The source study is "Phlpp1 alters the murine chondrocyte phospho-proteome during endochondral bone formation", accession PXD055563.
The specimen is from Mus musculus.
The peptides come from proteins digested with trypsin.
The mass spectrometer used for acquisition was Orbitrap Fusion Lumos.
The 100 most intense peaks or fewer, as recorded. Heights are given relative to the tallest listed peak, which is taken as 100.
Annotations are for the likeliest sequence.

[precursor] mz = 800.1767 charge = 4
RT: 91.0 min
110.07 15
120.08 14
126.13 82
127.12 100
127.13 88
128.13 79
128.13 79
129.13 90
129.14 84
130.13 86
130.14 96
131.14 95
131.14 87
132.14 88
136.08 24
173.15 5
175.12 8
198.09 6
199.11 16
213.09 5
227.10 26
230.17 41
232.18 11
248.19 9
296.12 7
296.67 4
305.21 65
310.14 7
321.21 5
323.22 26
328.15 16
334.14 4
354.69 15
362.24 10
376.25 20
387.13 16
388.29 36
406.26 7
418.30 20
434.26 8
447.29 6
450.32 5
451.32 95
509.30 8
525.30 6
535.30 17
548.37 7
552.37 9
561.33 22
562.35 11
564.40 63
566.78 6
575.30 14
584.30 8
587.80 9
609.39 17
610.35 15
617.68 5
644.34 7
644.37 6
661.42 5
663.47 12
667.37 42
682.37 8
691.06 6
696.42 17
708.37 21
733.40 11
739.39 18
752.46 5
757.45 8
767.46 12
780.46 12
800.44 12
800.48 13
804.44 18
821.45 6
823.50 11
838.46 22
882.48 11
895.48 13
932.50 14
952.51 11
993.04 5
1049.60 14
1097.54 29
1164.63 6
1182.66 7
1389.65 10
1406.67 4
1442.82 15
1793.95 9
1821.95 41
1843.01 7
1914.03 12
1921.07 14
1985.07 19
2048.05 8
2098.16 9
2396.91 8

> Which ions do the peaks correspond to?
y(1) +K[TMTpro] = 451.32, y(2) +L = 564.40, y(3) +V = 663.47, y(4) +C[Carbamidomethyl] = 823.50, y(6) +PE = 1049.60, y(6)++ = 525.30, y(13)+++ = 739.39, b(1) +[TMTpro]-G = 362.24, b(2) +F = 509.30, b(3) +T = 610.35, b(4) +G = 667.37, b(5) +I = 780.46, b(6) +D = 895.48, b(8) +SD = 1097.54, b(10) +YE = 1389.65, b(11) +K[TMTpro] = 1821.95, b(13) +PE = 2048.05, a(5) = 752.46, a(11) = 1793.95, int PET-H2O = 310.14, int PET = 328.15, int PEC[Carbamidomethyl] = 387.13, immonium F = 120.08, immonium Y = 136.08, cleaved tag = 305.21, reporter ion = 126.13, reporter ion = 127.12, reporter ion = 127.13, reporter ion = 128.13, reporter ion = 128.13, reporter ion = 129.13, reporter ion = 129.14, reporter ion = 130.13, reporter ion = 130.14, reporter ion = 131.14, reporter ion = 131.14, reporter ion = 132.14

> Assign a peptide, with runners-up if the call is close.
[TMTpro]-GFTGIDSDYEK[TMTpro]PETPEC[Carbamidomethyl]VLK[TMTpro]
Est. probability: 0.99
Alternatives: -

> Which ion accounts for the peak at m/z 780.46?
The identity of the m/z 780.46 peak is b(5): the first 5 residues (GFTGI), charge 1+.

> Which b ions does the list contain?
b1, b2, b3, b4, b5, b6, b8, b10, b11 and b13.